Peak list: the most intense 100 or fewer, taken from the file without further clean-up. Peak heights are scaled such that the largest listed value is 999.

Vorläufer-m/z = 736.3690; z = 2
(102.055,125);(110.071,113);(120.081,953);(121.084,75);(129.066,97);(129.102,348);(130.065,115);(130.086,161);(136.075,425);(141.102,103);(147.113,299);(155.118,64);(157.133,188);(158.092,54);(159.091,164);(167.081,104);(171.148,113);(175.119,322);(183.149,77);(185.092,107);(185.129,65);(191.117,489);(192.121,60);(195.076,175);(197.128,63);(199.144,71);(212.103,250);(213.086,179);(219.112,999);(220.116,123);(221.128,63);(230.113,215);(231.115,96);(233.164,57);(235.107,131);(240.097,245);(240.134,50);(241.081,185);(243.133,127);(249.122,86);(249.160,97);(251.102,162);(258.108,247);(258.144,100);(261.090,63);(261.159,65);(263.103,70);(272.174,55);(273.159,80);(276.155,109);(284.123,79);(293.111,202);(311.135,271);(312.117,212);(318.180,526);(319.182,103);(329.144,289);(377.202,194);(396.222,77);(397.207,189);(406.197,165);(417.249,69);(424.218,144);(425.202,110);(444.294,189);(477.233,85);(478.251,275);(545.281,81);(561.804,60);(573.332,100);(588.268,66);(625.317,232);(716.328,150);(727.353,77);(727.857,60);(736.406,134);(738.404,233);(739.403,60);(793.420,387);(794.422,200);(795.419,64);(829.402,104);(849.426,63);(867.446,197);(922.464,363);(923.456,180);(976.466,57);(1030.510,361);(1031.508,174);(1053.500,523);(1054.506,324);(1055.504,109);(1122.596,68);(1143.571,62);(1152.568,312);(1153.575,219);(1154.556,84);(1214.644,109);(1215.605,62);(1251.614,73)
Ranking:
1. QEAIYELFTTEK (99%)
Chemical formula: C67H102N14O23 | Bonds covered: 10 of 11 | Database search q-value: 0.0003 | Measured neutral mass: 1470.723 Da
Labelled peaks: y1 +K (147.113), y2 +E (276.155), y3 +T (377.202), y4 +T (478.251), y5 +F (625.317), y6 +L (738.404), y7 +E (867.446), y8 +Y (1030.510), y10 +AI (1214.644), b2 +QE (258.108), b3 +A (329.144), y1-H2O (129.102), y1-NH3 (130.086), y2-H2O (258.144), y7-H2O (849.426), b2-H2O (240.097), b2-NH3 (241.081), b3-H2O (311.135), b3-NH3 (312.117), b4-H2O (424.218), b4-NH3 (425.202), b5-NH3 (588.268), b6-H2O (716.328), b7-H2O (829.402), b8-H2O (976.466), a2 (230.113), precursor-H2O^2+ (727.353), IYE internal (406.197), EAIY internal (477.233), imm. E (102.055), imm. F (120.081), imm. Y (136.075), imm. F isotope (121.084), precursor-H2O^2+ isotope (727.857), y6 isotope (739.403), y8 isotope (1031.508)

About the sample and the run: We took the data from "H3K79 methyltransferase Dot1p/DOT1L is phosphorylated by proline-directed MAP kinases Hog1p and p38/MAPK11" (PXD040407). Species sampled: Saccharomyces cerevisiae. The sample: material: purified Dot1p protein (gel band). Cleavage enzyme: trypsin. The instrument was Q Exactive HF.